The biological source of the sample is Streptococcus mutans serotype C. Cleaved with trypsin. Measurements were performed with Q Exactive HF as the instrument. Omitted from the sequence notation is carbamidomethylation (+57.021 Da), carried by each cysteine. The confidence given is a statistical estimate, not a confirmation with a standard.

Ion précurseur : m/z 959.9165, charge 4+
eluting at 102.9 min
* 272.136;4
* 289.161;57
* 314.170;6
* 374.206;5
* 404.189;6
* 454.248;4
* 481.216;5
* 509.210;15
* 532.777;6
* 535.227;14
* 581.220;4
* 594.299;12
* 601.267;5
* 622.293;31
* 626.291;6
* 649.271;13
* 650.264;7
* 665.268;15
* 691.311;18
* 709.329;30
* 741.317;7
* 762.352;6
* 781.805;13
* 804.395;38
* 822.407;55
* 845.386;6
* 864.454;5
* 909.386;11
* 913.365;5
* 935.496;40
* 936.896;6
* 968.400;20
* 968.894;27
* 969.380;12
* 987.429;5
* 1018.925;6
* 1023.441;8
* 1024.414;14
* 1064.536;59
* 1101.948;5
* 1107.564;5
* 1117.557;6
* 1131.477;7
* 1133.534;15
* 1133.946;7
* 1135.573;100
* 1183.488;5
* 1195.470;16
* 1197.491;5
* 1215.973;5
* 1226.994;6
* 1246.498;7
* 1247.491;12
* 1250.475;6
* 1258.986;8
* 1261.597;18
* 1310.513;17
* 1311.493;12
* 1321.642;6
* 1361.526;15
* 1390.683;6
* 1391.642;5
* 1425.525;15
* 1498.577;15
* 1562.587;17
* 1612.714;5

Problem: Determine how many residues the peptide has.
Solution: 33 residues in total.

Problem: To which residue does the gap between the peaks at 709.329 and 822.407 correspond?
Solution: Difference 113.078, in line with leucine or isoleucine (L/I) (residue mass 113.084).

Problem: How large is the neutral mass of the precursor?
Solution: 3835.637 Da. Working: subtract the proton mass 1.00728 from the m/z, then multiply by 4.

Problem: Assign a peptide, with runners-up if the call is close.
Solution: AANDHLSILEAWSYNDTPYLHDDGDNM(ox)INMDNR
Probability: 99%

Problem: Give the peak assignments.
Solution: 1135.573 b11, 1064.536 b10, 289.161 y2, 822.407 b8, 935.496 b9, 804.395 b8-H2O, 622.293 b6, 709.329 b7, 968.894 y16 2+ isotope, 968.400 y16 2+, 691.311 b7-H2O, 1310.513 y11, 1562.587 y13, 1195.470 y10, 509.210 b5, 1425.525 y12, 535.227 y4, 649.271 y5, 781.805 y13 2+, 594.299 a6, 909.386 y7, 1023.441 y8, 1131.477 y10-CH4SO, 741.317 internal-PYLHDD, 626.291 internal-PYLHD, 1321.642 b12, 1390.683 b13-H2O, 1117.557 b11-H2O, 1018.925 y17 2+, 532.777 b10 2+, 845.386 y7-CH4SO, 314.170 internal-LEA, 762.352 y6, 404.189 y3, 374.206 internal-PYL, 1391.642 b13-NH3, 481.216 a5, 1183.488 b31 3+, 272.136 y2-NH3

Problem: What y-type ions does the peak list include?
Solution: y2, y3, y4, y5, y6, y7, y8, y10, y11, y12, y13, y16 and y17.

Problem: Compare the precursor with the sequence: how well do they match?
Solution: Theoretical m/z = 959.9192, thus error = -2.9 ppm.

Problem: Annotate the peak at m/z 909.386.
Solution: The peak at m/z 909.386 is the ion y7, which here means the last 7 residues (MINMDNR), charge 1+.